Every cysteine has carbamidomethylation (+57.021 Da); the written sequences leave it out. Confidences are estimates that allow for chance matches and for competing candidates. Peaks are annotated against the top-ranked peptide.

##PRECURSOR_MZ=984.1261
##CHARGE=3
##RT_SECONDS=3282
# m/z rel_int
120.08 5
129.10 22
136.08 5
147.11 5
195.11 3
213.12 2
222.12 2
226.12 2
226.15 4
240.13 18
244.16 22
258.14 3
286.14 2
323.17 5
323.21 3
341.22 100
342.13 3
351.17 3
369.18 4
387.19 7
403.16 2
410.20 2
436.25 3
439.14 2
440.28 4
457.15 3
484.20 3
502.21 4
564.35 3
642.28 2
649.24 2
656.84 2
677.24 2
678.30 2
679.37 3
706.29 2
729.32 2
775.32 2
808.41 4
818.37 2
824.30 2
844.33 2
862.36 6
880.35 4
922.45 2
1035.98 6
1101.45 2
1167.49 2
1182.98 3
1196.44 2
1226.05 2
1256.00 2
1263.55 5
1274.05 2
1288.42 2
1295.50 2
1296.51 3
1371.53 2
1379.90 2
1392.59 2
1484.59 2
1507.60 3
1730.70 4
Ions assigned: 147.11 is y1 +K, 244.16 is y2 +P, 341.22 is y3 +P, 440.28 is y4 +V, 818.37 is y14++, 258.14 is b2 +EK, 387.19 is b3 +E, 502.21 is b4 +N[Deamidated], 129.10 is y1-H2O, 226.15 is y2-H2O, 323.21 is y3-H2O, 240.13 is b2-H2O, 369.18 is b3-H2O, 484.20 is b4-H2O, 862.36 is b8-H2O, 195.11 is PP internal, 226.12 is PQ internal, 323.17 is PPQ internal, 342.13 is DEP internal, 410.20 is SPPQ internal, 436.25 is PPQI internal, 457.15 is PEDD internal, 564.35 is PPQIK internal, 677.24 is PEDDGY internal, 120.08 is imm. F, 136.08 is imm. Y
Possible sequences:
  EKEN[Deamidated]GFSSPPQIKDEPEDDGYFVPPK	90%
Chemical formula: C132H192N30O47 | Calculated monoisotopic mass: 2949.3556 Da | Error: +0.3 ppm | Precursor neutral mass: 2949.356 Da

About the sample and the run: Taxon: Homo sapiens. Conditions of this sample: clinical group: histologically normal; time: adult; material: CD8+ T cells; extract: basic reversed-phase peptide fractionation; method: basic reversed-phase fractionation, LTQ Orbitrap Elite; fraction: 24. Digestion enzyme: trypsin. The technique used to fragment the peptides was HCD.